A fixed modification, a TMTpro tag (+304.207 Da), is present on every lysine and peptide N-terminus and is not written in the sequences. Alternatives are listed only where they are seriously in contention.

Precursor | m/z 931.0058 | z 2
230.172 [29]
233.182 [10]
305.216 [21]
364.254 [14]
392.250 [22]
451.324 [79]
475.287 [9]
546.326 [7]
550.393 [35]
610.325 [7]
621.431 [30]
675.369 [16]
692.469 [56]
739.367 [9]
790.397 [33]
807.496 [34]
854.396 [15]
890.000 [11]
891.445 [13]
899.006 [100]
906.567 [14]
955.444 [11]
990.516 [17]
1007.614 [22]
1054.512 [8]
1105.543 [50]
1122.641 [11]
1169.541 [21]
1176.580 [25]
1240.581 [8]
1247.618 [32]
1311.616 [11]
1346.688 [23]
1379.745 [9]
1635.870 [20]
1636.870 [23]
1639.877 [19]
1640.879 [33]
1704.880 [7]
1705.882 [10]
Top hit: SM[Oxidation]AEDTVDAAVK (prob. 0.99)
Mods: oxidation on M2
Formula: C66[13C]14H135N15[15N]4O28S
Monoisotopic mass: 1859.9796 Da
Error: +9.4 ppm
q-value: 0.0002
Protein: Glycerol-3-phosphate dehydrogenase, mitochondrial (Gpd2, Q64521)
Position in protein: 442-453
Observed mass: 1859.997 Da
Order not shown by the fragments: M2-A3
Ions assigned: 305.22 -> intact tag; 364.25 -> a1; 392.25 -> b1; 451.32 -> y1; 475.29 -> b2-CH4SO; 546.33 -> b3-CH4SO; 550.39 -> y2; 610.33 -> b3; 621.43 -> y3; 675.37 -> b4-CH4SO; 692.47 -> y4; 739.37 -> b4; 790.40 -> b5-CH4SO; 807.50 -> y5; 854.40 -> b5; 891.45 -> b6-CH4SO; 899.01 -> p-CH4SO++; 906.57 -> y6; 955.44 -> b6; 990.52 -> b7-CH4SO; 1007.61 -> y7; 1054.51 -> b7; 1105.54 -> b8-CH4SO; 1122.64 -> y8; 1169.54 -> b8; 1176.58 -> b9-CH4SO; 1240.58 -> b9; 1247.62 -> b10-CH4SO; 1311.62 -> b10; 1346.69 -> b11-CH4SO

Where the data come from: Species of origin: Mus musculus. The study examines how protein solubility in mouse cerebellum changes with age, profiling soluble and insoluble (insolubilome) tissue fractions. Samples were pooled in one 18-plex TMT set, and each run is one basic pH reverse phase fraction of that pooled mix. Experimental condition: run type: fraction series; material: cerebellum; fraction: 42. enzyme=trypsin. Fragmentation by HCD; spectra measured on Orbitrap Exploris 480.